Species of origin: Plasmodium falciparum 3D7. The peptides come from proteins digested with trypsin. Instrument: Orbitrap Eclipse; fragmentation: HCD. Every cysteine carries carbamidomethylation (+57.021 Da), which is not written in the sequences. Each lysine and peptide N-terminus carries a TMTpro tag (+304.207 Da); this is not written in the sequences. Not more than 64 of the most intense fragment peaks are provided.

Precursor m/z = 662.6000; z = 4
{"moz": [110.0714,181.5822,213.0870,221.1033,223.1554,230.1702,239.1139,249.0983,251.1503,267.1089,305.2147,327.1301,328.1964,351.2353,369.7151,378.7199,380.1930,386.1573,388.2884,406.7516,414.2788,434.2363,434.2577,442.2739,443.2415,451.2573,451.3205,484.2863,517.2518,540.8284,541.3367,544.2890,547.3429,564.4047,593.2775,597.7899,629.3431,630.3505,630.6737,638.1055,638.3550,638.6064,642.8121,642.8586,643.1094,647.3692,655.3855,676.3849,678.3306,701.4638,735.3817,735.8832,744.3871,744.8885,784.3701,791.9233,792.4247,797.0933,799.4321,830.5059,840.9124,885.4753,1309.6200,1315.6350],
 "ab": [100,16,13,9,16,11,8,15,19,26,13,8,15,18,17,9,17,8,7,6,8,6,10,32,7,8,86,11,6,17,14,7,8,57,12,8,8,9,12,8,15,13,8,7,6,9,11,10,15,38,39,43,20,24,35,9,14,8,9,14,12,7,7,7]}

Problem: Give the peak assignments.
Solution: 110.0714 -> imm H | 451.3205 -> y1 | 564.4047 -> y2 | 735.8832 -> b11-H3PO4++ isotope | 735.3817 -> b11-H3PO4++ | 701.4638 -> y3 | 784.3701 -> b11++ | 267.1089 -> int. HE | 251.1503 -> int. IH | 351.2353 -> y3++ | 380.1930 -> int. IHE | 540.8284 -> y6++ | 223.1554 -> int. IH-CO | 249.0983 -> int. HE-H2O | 638.3550 -> y8-NH3++ | 678.3306 -> b9++ | 830.5059 -> y4 | 792.4247 -> b12-H3PO4++ isotope | 213.0870 -> int. PD | 305.2147 -> intact tag | 593.2775 -> b7++ | 840.9124 -> b12++ | 484.2863 -> y5++ | 434.2577 -> b1 | 676.3849 -> b3 | 791.9233 -> b12-H3PO4++ | 547.3429 -> b2 | 642.8121 -> b8++ | 239.1139 -> int. HE-CO | 638.1055 -> prec-H3PO4++++ | 629.3431 -> b9-H3PO4++ | 451.2573 -> b5-H3PO4++ | 544.2890 -> b7-H3PO4++ | 517.2518 -> int. IHEH | 406.7516 -> y4-H2O++

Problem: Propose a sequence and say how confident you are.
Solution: ELERS[Phospho]GEVAPDIHEHIK
Posterior probability: 0.99

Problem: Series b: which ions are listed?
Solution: b1, b2, b3, b7, b8, b9, b11 and b12.

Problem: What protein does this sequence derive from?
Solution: Survival motor neuron-like protein (PF3D7_0323500, O97304), residues 78 to 94.

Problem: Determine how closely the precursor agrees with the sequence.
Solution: The theoretical m/z is 662.5989, which gives an error of +1.7 ppm.

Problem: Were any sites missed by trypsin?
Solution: Yes, 1; the enzyme did not cut after R4.